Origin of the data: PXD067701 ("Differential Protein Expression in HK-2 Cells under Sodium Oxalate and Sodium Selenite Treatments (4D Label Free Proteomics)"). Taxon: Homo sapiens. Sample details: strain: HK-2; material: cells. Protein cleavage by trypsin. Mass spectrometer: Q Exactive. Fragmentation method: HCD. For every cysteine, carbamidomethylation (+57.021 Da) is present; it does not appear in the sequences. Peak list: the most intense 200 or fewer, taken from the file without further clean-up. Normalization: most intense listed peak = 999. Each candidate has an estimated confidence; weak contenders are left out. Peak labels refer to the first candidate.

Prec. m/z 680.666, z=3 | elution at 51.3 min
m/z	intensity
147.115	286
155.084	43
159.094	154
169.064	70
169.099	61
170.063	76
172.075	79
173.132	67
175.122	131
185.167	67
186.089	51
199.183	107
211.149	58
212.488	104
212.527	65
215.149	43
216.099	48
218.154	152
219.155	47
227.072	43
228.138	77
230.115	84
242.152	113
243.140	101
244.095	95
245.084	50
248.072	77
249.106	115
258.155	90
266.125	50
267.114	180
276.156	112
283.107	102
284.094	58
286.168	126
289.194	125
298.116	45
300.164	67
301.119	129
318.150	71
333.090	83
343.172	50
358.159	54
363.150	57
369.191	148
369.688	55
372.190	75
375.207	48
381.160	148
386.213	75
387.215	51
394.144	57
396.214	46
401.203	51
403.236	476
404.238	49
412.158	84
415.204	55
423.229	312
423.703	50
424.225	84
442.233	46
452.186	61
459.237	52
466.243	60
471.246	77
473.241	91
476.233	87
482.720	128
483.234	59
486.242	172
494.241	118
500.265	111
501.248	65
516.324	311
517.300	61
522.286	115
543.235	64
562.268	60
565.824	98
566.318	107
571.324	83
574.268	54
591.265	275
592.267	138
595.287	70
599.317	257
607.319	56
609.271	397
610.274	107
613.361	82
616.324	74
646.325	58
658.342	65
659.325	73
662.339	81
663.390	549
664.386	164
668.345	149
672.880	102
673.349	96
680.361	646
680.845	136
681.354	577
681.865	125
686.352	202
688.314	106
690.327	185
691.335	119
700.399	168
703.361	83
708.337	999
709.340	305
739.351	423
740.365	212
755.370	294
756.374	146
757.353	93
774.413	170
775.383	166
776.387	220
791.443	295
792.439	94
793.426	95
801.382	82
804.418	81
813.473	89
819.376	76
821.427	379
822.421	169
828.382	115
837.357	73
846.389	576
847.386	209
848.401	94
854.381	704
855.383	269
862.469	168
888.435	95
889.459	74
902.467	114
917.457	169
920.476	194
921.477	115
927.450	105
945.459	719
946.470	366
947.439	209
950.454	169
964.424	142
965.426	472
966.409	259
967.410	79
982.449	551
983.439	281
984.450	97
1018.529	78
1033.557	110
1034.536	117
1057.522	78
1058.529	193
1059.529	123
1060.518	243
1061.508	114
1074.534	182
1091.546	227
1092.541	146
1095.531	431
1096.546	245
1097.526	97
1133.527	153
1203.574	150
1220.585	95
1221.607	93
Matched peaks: 147.115 = y1 +K, 276.156 = y2 +E, 423.229 = y3 +F, 739.351 = y6 +GCV, 854.381 = y7 +D, 982.449 = y8 +Q, 1095.531 = y9 +L, 372.190 = b4, 486.242 = b6 +GG, 599.317 = b7 +I, 300.164 = b7^2+, 686.352 = b8 +S, 846.389 = b9 +C, 423.703 = b9^2+, 945.459 = b10 +V, 473.241 = b10^2+, 1058.529 = b11 +L, 947.439 = b18^2+, 837.357 = y7-NH3, 964.424 = y8-H2O, 965.426 = y8-NH3, 482.720 = y8-H2O^2+, 668.345 = b8-H2O, 828.382 = b9-H2O, 927.450 = b10-H2O, 571.324 = a7, 917.457 = a10, 172.075 = internal-GGG, 228.138 = internal-GGI, 244.095 = internal-EGG, 301.119 = internal-QDG, 333.090 = internal-DGC, 847.386 = b9 isotope, 855.383 = y7 isotope, 946.470 = b10 isotope, 1059.529 = b11 isotope
Candidate peptides: {"KEGGGGISCVLQDGCVFEK": "99%"}
Modified residues: only the fixed ones; Calculated monoisotopic mass: 2038.9452 Da; Backbone bonds with an ion: 12 of 18; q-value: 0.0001; From protein: Oxygen-dependent coproporphyrinogen-III oxidase, mitochondrial (CPOX, P36551); Location: 184-202